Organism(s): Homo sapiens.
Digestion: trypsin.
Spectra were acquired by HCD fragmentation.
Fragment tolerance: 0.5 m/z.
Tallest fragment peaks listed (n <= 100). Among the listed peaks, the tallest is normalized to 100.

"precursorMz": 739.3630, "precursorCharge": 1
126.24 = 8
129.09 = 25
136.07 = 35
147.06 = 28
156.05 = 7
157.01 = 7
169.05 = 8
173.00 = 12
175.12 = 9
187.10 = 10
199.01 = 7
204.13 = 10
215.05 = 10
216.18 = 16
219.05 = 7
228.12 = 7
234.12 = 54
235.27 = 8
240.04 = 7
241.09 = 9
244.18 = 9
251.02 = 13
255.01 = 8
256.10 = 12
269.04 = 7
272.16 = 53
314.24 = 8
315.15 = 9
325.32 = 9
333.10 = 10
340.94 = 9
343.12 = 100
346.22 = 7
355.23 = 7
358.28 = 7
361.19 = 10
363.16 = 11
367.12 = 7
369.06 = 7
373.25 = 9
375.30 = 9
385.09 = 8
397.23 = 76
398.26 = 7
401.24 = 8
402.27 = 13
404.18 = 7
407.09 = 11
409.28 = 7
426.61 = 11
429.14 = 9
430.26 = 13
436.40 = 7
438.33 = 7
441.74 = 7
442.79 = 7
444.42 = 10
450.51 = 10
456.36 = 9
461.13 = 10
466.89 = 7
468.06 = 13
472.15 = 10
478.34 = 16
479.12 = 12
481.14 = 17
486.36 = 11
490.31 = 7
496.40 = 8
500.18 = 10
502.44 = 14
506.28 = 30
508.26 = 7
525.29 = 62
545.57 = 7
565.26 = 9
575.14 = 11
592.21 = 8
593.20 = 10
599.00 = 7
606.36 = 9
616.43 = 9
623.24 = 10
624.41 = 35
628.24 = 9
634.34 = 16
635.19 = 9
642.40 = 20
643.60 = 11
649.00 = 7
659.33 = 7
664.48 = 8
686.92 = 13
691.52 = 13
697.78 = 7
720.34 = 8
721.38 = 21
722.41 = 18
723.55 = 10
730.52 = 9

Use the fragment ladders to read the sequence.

From precursor m/z 739.3630 and charge 1+, the neutral mass comes to 738.356 Da.

y ladder, read from the C-terminal end, beginning with water plus a proton (19.018):
y1 147.06: +128.04 = K/Q
y2 234.12: +87.06 = S
y3 397.23: +163.11 = Y
y? 525.29: +128.06 = a gap consistent with K/Q, or A + G
y? 624.41: +99.12 = V
Last y -> MH+ (whole peptide): 114.95 = D

The b ions, taken from the N-terminus, build up from a proton (1.007):
b? 272.16: +271.15 = a gap consistent with D + R
b? 343.12: +70.96 = A
b? 506.28: +163.16 = Y
b? 593.20: +86.92 = S
(MH+ - H2O) less the final b ion: 128.15 = K/Q

Joining the ladders at b 272.16 and y 525.29: 57.08 = G

Peptide matched to the spectrum: DVGAYSK, computed mass 738.355 Da. The masses do not tell K from Q, so that choice is not read from the ladders.

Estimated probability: 98%
Annotated peaks:
129.09	y1-H2O
136.07	imm(Y)
147.06	y1
187.10	a2
216.18	y2-H2O
234.12	y2
244.18	a3
272.16	b3
315.15	a4
343.12	b4
397.23	y3
398.26	y3+i
506.28	b5
525.29	y5
565.26	a6
593.20	b6
606.36	y6-H2O
624.41	y6
721.38	p-H2O